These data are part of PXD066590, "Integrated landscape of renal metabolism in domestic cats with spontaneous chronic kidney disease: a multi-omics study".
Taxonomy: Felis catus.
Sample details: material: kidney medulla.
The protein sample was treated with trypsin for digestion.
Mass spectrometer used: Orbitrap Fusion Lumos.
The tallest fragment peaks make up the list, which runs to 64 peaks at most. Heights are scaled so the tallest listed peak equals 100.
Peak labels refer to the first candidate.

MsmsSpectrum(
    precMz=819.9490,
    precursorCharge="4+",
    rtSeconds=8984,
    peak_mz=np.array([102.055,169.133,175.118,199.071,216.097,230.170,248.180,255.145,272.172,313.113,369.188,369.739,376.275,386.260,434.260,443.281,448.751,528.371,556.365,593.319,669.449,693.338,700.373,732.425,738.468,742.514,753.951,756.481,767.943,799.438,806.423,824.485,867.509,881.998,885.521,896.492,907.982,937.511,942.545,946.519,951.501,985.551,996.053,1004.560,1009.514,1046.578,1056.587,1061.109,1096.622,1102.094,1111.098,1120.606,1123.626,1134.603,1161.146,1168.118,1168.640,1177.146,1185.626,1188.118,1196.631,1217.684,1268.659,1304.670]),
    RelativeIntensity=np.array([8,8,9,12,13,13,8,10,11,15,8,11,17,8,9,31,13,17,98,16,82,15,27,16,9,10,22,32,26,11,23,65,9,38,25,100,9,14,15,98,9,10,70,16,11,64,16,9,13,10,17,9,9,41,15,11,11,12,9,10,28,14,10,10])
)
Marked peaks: y1 +R = 175.12, y2 +P = 272.17, y6 = 700.37, y7 +V = 799.44, y8 +P = 896.49, y8(2+) = 448.75, y10 +NI = 1123.63, y13(2+) +ARL = 732.43, y14(2+) +A = 767.94, y15(2+) +I = 824.49, y16(2+) +D = 882.00, y17(2+) +E = 946.52, y18(2+) +V = 996.05, y19(2+) +T = 1046.58, y20(2+) +E = 1111.10, y21(2+) +N = 1168.12, y22(2+) +G = 1196.63, y24(2+) +SE = 1304.67, b2 +[+229.1629]-GV = 386.26, b3 +G = 443.28, b4 +I = 556.37, b5 +I = 669.45, b6 +S = 756.48, b7 +E = 885.52, b8 +G = 942.55, b9 +N = 1056.59, b10 +E = 1185.63, b20(2+) = 1134.60, y2-NH3 = 255.15, y3-NH3 = 369.19, y17-H2O(2+) = 937.51, y20-H2O(2+) = 1102.09, y22-NH3(2+) = 1188.12, b6-H2O = 738.47, b7-H2O = 867.51, b11-H2O = 1268.66, a4 = 528.37, int. SQ = 216.10, immonium E = 102.06, tag ion = 230.17
Sequence: [+229.1629]-GVGIISEGNETVEDIAARLNIPVSQVNPR (99%)
Mods: a TMT 6/10/11-plex tag on the N-terminus | Monoisotopic mass: 3275.7677 Da | Share of listed intensity explained: 79% | Bond coverage: 22 of 28 | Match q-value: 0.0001 | Measured neutral mass: 3275.767 Da | Order not fixed by the main ion series: G1-V2, A17-L19, S24-N27